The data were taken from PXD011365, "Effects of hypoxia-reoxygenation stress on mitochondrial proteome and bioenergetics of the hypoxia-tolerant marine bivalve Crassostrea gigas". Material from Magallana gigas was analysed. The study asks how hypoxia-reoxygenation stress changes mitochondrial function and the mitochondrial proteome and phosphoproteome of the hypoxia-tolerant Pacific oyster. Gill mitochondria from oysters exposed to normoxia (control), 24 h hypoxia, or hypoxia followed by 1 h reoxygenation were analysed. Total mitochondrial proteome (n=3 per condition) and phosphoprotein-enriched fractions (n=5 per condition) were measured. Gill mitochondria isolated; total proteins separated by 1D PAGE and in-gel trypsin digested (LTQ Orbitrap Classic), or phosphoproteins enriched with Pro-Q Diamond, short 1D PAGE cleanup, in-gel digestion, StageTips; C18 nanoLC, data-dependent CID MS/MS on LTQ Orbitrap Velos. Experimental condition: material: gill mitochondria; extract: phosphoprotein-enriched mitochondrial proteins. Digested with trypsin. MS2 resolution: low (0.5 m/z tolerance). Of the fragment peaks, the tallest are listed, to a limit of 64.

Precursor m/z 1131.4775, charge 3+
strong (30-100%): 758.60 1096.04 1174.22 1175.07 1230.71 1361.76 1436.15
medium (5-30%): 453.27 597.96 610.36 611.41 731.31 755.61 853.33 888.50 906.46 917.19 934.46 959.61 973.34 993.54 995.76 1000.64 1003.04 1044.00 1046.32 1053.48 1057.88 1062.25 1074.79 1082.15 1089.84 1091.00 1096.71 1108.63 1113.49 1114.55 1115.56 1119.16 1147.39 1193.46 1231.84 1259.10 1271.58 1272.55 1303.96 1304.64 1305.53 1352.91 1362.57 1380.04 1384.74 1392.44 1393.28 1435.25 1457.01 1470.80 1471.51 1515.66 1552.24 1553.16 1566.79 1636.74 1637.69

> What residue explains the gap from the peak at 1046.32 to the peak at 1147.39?
Here the gap is 101.07, a match for threonine (T) with its residue mass of 101.05.

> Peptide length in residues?
Number of residues: 28.

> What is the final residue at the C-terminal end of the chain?
That is leucine or isoleucine (L/I).

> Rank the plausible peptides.
C[Carbamidomethyl]EYAFDFITPC[Carbamidomethyl]AC[Carbamidomethyl]NQPPQPQDKDPHDEL - secure

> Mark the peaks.
1174.22 → y20++
1230.71 → y21++
1361.76 → y23++
758.60 → y13++
1552.24 → y26++
1096.71 → y9+
1435.25 → y24++
1046.32 → b8+
1470.80 → y25++
610.36 → y5+
1303.96 → y22++
1147.39 → b9+
1515.66 → y13+
453.27 → b3+
959.61 → y16++
611.41 → y5+ M+1
853.33 → y7+
1392.44 → b23++
1193.46 → y10+
1074.79 → y18++
1566.79 → b26++